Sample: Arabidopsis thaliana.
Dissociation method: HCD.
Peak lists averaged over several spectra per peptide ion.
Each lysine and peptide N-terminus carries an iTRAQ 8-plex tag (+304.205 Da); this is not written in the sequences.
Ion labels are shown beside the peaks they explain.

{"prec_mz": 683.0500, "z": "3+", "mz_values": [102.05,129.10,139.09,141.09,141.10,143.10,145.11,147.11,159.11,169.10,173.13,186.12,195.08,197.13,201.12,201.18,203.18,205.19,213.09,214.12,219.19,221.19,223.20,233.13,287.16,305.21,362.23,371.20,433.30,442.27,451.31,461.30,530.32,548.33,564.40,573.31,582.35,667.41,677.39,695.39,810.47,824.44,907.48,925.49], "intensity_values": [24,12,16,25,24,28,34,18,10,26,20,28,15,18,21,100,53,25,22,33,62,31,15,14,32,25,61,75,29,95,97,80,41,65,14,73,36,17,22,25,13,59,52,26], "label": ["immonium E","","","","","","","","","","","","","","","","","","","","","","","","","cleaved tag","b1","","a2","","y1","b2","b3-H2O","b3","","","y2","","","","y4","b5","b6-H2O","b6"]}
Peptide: GVSFETVNVDLMK [99%]
Molecular formula: C77[13C]14H151N21[15N]2O27S
Theoretical neutral mass: 2046.1281 Da
Intensity explained: 38%
Cleavages seen: 8 of 12
Protein's organism: Arabidopsis thaliana